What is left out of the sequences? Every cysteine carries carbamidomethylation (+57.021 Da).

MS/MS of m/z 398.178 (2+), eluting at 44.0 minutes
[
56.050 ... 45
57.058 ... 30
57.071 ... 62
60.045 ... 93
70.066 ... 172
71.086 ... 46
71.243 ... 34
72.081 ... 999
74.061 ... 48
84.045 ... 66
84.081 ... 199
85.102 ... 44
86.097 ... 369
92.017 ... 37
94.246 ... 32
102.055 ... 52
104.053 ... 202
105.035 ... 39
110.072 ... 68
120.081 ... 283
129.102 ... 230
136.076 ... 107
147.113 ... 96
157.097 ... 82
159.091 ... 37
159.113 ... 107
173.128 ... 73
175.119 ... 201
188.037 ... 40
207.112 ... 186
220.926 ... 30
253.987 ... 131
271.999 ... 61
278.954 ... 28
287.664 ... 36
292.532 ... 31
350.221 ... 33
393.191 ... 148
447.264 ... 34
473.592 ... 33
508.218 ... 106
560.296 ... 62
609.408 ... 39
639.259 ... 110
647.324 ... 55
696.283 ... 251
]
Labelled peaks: {"175.119": "y1", "393.191": "y3", "508.218": "y4", "639.259": "y5", "696.283": "y6", "157.097": "b2", "129.102": "a2", "60.045": "imm. S", "72.081": "imm. V", "104.053": "imm. M"}
Proposed peptide: VGMDSMR
Confidence in the match: confident, 99%
Molecular formula: C30H54N10O11S2
Matched intensity: 46%
Observed mass: 794.341 Da
Residues the ladder does not order: S5-M6

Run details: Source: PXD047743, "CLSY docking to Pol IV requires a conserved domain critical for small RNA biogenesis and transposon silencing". The biological material was derived from Arabidopsis thaliana. Sample details: material: flowers, immunoprecipitated. The enzyme used for digestion was trypsin. The data come from Q Exactive.